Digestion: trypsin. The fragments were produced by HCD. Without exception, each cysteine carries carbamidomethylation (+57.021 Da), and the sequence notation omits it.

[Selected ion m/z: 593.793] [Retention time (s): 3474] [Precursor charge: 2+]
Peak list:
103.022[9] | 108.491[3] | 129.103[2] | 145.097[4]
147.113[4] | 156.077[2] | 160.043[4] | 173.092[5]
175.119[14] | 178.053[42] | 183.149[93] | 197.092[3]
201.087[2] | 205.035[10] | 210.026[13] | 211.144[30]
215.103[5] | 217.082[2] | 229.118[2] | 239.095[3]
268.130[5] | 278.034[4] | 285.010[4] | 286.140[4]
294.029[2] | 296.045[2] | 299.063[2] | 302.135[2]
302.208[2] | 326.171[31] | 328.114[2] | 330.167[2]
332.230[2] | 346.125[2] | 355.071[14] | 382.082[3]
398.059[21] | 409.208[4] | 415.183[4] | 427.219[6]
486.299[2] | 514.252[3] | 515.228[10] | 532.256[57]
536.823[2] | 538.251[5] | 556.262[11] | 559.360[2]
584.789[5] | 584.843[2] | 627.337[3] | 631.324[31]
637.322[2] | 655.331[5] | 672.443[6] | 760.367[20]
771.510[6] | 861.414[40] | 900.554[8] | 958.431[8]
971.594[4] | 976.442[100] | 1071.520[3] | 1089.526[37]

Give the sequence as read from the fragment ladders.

Since the precursor at m/z 593.793 has charge 2+, its neutral mass is 1185.571 Da.

y series, reading in from the C-terminus, initial value water plus a proton (19.018):
y1 175.119: +156.101 = R
y? 532.256: +357.137 = a gap of unknown composition
y? 631.324: +99.068 = V
y? 760.367: +129.043 = E
y? 861.414: +101.047 = T
y? 976.442: +115.028 = D
y? 1089.526: +113.084 = L/I
Remainder from the last y ion to MH+: 97.05 = P

b series read N-terminus first; origin at a proton (1.007):
b2 211.144: +210.137 = a gap consistent with L/I + P
b3 326.171: +115.027 = D
b4 427.219: +101.048 = T
b5 556.262: +129.043 = E
b6 655.331: +99.069 = V

So far the sequence reads PLDTEV<357.137>R, with masses in place of the unread parts. L is written for L/I.

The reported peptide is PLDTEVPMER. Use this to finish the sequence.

- PME: calculated 357.136, observed 357.137
The peptide's calculated mass is 1185.570 Da.

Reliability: firm
Assignments:
- y8, 976.442
- a2, 183.149
- y4, 532.256
- y7, 861.414
- y9, 1089.526
- y5, 631.324
- b3, 326.171
- b2, 211.144
- y6, 760.367
- y1, 175.119
- b5, 556.262
- y4-NH3, 515.228
- y8-H2O, 958.431
- b4, 427.219
- b5-H2O, 538.251
- parent-H2O++, 584.789
- b6, 655.331
- b4-H2O, 409.208
- a6, 627.337
- y9-H2O, 1071.520
- int(LD), 229.118
- int(DTE), 346.125
- int(LDT), 330.167
- int(DTE-H2O), 328.114
- b6-H2O, 637.322
- int(DT), 217.082